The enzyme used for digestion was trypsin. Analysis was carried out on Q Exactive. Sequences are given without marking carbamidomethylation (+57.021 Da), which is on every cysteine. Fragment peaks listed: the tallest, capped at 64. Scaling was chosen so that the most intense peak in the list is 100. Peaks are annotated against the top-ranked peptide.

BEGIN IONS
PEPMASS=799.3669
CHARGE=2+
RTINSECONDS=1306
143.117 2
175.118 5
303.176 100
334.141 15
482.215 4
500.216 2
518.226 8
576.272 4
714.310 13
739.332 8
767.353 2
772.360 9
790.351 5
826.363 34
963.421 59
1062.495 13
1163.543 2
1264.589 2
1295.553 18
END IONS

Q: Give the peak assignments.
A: 175.118 [y1] | 303.176 [y2] | 576.272 [y5] | 739.332 [y6] | 826.363 [y7] | 963.421 [y8] | 482.215 [y8^2+] | 1062.495 [y9] | 1163.543 [y10] | 1264.589 [y11] | 714.310 [y12^2+] | 334.141 [b3] | 772.360 [b7] | 1295.553 [b12] | 518.226 [b5-H2O] | 143.117 [a2] | 790.351 [parent-H2O^2+]

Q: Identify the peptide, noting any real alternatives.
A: GIM(+31.99)TTVHSYTGDQR
Chance of being right: 90%

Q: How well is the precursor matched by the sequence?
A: The theoretical value, m/z 799.3674, yields a relative error of -0.6 ppm.